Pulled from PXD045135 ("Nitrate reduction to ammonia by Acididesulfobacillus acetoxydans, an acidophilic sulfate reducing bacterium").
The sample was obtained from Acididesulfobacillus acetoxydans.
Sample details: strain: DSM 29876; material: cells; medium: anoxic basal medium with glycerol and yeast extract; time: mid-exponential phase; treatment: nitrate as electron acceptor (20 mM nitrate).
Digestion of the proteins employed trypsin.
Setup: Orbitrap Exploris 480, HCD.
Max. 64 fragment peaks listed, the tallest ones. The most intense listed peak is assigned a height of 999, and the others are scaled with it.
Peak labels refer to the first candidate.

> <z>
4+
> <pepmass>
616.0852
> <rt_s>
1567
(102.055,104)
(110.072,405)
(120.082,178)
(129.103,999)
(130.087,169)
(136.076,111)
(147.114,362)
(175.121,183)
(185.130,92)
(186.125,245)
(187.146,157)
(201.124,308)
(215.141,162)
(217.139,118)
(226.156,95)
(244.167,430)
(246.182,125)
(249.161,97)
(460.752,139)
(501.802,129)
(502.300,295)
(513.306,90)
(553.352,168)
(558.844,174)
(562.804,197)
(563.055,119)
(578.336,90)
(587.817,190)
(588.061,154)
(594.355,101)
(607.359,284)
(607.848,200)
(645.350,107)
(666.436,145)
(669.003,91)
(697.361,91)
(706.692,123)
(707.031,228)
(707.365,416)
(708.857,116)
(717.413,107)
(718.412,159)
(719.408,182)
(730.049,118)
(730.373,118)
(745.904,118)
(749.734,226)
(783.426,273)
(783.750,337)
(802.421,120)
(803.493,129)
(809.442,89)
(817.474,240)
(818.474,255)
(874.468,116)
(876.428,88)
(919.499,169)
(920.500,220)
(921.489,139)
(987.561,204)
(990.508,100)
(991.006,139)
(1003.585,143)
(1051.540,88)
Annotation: {"y1": 147.11, "y2": 246.18, "y5": 553.35, "y6": 666.44, "y7": 803.49, "y15^2+": 874.47, "y19^3+": 707.03, "y20^3+": 749.73, "y21^3+": 783.43, "y21^4+": 587.82, "b2": 215.14, "b13^2+": 708.86, "b18^2+": 990.51, "y1-H2O": 129.10, "y1-NH3": 130.09, "y19-NH3^2+": 1051.54, "a2": 187.15, "imm E": 102.06, "imm H": 110.07, "y19^3+ M+1": 707.37, "b18^2+ M+1": 991.01}
Best candidate: ITKGEGKEEDLDTLEHLAHVVK, probable
Modified residues: none
Formula: C107H177N29O37
Calculated monoisotopic mass: 2460.2860 Da
Precursor error: +10.4 ppm
Bonds covered: 11 of 21
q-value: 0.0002
From protein: NADH:ubiquinone reductase (H+-translocating) (DEACI_0615, A0A8S0WF70)
Organism: Acididesulfobacillus acetoxydans